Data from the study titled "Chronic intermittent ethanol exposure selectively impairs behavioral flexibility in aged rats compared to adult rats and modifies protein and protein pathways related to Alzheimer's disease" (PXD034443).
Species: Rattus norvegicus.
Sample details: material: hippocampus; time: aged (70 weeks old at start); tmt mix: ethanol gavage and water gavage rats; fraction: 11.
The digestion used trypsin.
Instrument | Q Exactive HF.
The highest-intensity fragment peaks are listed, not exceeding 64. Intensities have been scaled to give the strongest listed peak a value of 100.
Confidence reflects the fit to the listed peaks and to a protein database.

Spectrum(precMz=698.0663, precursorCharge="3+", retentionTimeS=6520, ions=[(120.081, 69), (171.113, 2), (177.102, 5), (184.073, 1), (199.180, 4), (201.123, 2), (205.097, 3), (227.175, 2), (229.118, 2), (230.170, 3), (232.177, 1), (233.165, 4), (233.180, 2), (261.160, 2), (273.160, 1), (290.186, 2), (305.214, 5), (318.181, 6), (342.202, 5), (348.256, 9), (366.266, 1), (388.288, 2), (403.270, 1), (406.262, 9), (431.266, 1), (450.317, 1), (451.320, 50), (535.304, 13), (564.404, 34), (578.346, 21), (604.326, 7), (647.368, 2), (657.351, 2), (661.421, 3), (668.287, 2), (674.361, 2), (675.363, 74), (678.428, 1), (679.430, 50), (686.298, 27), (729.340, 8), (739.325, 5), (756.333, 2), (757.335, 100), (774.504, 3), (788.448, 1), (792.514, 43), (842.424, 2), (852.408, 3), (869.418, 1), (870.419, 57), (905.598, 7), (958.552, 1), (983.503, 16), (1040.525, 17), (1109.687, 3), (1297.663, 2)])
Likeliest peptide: [TMTpro]-TEC[Trioxidation]ALLGFILDLK[TMTpro] (prob. 0.45) or [TMTpro]-TEC[Trioxidation]ALLGFLLDLK[TMTpro] (prob. 0.45)
These differ only by I and L, which have the same mass.
Fragment assignments, assuming the first: {"Imm-F": 120.081, "LG internal": 171.113, "GF-CO internal": 177.102, "LL-CO internal": 199.180, "LD-CO internal": 201.123, "GF internal": 205.097, "LL internal": 227.175, "LD internal": 229.118, "FI-CO internal": 233.165, "FI internal": 261.160, "intact tag": 305.214, "LGF internal": 318.181, "ILD internal": 342.202, "b1": 406.262, "LLGF internal": 431.266, "y1": 451.320, "b2": 535.304, "y2": 564.404, "y3-H2O": 661.421, "b3-H2O": 668.287, "y3": 679.430, "b3": 686.298, "a4": 729.340, "b4-H2O": 739.325, "b4": 757.335, "y4-H2O": 774.504, "y4": 792.514, "a5": 842.424, "b5-H2O": 852.408, "b5": 870.419, "y5": 905.598, "b6": 983.503, "b7": 1040.525, "y7": 1109.687}